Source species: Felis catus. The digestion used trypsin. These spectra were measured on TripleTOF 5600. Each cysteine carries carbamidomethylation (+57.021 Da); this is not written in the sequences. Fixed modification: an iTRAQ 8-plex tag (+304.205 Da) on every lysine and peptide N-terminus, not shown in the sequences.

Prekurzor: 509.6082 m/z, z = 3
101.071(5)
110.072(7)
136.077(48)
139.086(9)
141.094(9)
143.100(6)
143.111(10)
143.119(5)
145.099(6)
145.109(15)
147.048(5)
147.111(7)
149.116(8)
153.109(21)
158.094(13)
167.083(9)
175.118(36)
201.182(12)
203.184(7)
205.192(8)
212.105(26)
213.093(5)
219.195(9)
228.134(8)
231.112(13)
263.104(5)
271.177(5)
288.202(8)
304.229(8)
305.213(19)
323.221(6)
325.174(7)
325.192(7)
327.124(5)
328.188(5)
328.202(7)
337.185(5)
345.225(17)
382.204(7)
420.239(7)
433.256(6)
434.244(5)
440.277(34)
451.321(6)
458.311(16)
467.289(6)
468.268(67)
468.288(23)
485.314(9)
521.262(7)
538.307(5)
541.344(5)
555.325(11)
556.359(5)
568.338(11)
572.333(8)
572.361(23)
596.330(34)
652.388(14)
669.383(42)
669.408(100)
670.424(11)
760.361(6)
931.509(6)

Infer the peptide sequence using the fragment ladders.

Precursor: m/z 509.6082; charge: 3+; neutral mass: 1525.803 Da.

Stepping through the y ions from the C-terminus, beginning from water plus a proton (19.018):
y1 175.118: +156.100 = R
y2 288.202: +113.084 = L/I
y3 345.225: +57.023 = G
y4 458.311: +113.086 = L/I
y5 572.361: +114.050 = N
y6 669.408: +97.047 = P
y8 931.509: +262.101 = a gap that fits D + F (order open)
Mass difference, last y ion to MH+: 595.30 = residues left unassigned

b series (read from the N-terminus; start 1.007, a proton):
b1 468.268: +467.261 = Y with the terminal +304.21
b2 596.330: +128.062 = Q

The steps fix YQ(262.101 Da)PNLGLR, where a mass stands for residues that they leave open. Leu and Ile weigh the same, so both are written L.

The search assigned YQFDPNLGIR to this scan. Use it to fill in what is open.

262.101 = FD (calculated 262.095)
Calculated mass 1525.820 Da; observed 1525.803 Da.

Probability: 99%
Assigned peaks: {"101.071": "immonium Q", "136.077": "immonium Y", "158.094": "y1-NH3", "175.118": "y1", "212.105": "int. PN", "228.134": "int. NL", "263.104": "int. FD", "271.177": "y2-NH3", "288.202": "y2", "305.213": "tag ion", "328.202": "y3-NH3", "345.225": "y3", "440.277": "a1", "458.311": "y4", "468.268": "b1", "555.325": "y5-NH3", "568.338": "a2", "572.361": "y5", "596.330": "b2", "652.388": "y6-NH3", "669.408": "y6", "931.509": "y8"}